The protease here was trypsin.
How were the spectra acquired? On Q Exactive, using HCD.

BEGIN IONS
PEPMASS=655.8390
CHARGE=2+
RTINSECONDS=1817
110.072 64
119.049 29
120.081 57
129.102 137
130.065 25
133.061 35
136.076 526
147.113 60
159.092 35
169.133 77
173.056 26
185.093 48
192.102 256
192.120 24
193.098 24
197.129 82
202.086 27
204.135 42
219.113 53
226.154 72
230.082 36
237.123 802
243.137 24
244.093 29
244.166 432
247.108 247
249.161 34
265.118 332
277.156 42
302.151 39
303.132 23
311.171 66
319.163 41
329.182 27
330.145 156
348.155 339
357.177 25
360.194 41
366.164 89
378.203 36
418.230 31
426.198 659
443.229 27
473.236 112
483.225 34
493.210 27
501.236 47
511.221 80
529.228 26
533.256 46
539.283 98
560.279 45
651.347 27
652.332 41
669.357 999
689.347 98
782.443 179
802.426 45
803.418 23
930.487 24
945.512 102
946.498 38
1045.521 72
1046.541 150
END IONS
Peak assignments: y1 +K 147.113 | y2 +P 244.166 | y4 +ND 473.236 | y6 +PV 669.357 | y7 +I 782.443 | y8 +Y 945.512 | y9 +T 1046.541 | b2 +YT 265.118 | b3 +T 366.164 | b4 +Y 529.228 | y1-18 129.102 | y2-18 226.154 | y6-18 651.347 | y6-17 652.332 | b2-18 247.108 | b3-18 348.155 | b4-18 511.221 | a2 237.123 | a4 501.236 | internal PV-28 169.133 | internal PV 197.129 | internal YI-28 249.161 | internal YI 277.156 | internal PVN 311.171 | internal TYI-18 360.194 | internal TYI 378.203 | internal PVND 426.198 | Imm-Y 136.076
Assignment: YTTYIPVNDPK - 0.99
Modifications: none; Precursor mass error: +6.1 ppm; Explained intensity: 77%; Backbone bonds with an ion: 7 of 10; Precursor neutral mass: 1309.663 Da; Order not fixed by the main ion series: Y1-T2, P6-V7, N8-D9